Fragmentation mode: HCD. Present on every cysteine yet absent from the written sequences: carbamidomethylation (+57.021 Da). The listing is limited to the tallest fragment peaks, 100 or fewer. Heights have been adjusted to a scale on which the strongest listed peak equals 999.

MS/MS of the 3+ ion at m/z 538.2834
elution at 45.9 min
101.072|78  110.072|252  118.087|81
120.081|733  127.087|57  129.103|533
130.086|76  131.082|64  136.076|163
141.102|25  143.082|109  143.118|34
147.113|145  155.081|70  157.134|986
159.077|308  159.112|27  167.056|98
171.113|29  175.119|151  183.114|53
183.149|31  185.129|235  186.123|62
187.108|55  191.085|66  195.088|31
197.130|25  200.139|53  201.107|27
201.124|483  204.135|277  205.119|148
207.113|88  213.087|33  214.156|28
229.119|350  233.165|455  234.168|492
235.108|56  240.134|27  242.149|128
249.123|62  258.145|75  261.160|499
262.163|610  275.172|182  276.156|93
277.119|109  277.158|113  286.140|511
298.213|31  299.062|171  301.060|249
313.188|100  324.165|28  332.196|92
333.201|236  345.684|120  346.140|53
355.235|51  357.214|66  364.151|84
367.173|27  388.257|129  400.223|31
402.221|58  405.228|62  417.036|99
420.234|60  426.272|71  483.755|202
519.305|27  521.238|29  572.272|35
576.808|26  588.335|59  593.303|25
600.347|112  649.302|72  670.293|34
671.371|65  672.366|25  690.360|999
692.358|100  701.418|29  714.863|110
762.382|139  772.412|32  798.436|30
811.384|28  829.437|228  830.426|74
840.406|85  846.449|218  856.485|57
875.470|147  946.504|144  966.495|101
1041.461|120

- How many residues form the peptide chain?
  It has 16 residues.

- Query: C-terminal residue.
  The residue is lysine (K).

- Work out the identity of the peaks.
  147.11 y1 +K | 204.14 y2 +G | 275.17 y3 +A | 388.26 y4 +I | 671.37 y7 +APD | 772.41 y8 +T | 829.44 y9 +G | 966.50 y10 +H | 483.76 y10^2 | 576.81 y12^2 +SV | 714.86 y14^2 +FE | 185.13 b2 +AI | 332.20 b3 +F | 129.10 y1-H2O | 130.09 y1-NH3 | 186.12 y2-H2O | 187.11 y2-NH3 | 258.15 y3-NH3 | 762.38 y15-H2O^2 | 157.13 a2 | 242.15 int. IAG | 324.17 int. SVH | 346.14 int. FES-H2O | 364.15 int. FES | 367.17 int. HGTA | 110.07 immonium H | 120.08 immonium F

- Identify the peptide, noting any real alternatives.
  - AIFESVHGTAPDIAGK | 0.99

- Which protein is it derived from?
  Isocitrate dehydrogenase [NAD] subunit alpha, mitochondrial (IDH3A, P50213), residues 284 to 299.

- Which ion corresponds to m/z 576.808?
  Assignment for m/z 576.808: y12^2, i.e. the last 12 residues (SVHGTAPDIAGK), charge 2+.